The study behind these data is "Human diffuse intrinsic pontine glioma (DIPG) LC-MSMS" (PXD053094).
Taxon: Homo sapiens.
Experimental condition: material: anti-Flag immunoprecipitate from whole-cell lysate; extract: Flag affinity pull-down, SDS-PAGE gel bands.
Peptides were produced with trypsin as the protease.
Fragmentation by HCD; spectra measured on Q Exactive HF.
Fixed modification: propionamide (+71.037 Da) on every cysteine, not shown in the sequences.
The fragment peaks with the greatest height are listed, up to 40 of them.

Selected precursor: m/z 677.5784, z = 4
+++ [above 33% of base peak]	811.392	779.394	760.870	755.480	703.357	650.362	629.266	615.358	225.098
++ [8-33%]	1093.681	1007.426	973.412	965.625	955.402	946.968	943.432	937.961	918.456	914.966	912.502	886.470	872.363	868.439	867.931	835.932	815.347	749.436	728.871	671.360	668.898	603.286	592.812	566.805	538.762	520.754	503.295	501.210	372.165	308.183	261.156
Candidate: SHFEQWGTLTDCVVM(ox)RDPNTKR, high, 99%
Formula: C115H179N35O37S2
Calculated monoisotopic mass: 2706.2643 Da
Intensity explained: 71%
Bonds covered: 13 of 21
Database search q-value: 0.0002
Order not fixed by the main ion series: S1-H2, C12-V13, V14-M15, R16-D17, P18-R22
Peak labels: 615.358 [y5], 308.183 [y5++], 886.470 [y7], 566.805 [y9++], 703.357 [y11++], 760.870 [y12++], 811.392 [y13++], 867.931 [y14++], 918.456 [y15++], 946.968 [y16++], 225.098 [b2], 372.165 [b3], 501.210 [b4], 629.266 [b5], 815.347 [b6], 872.363 [b7], 973.412 [b8], 671.360 [y11-CH4SO++], 728.871 [y12-CH4SO++], 779.394 [y13-CH4SO++], 835.932 [y14-CH4SO++], 914.966 [y16-CH4SO++], 937.961 [y16-H2O++], 955.402 [b8-H2O], 868.439 [y14++ isotope]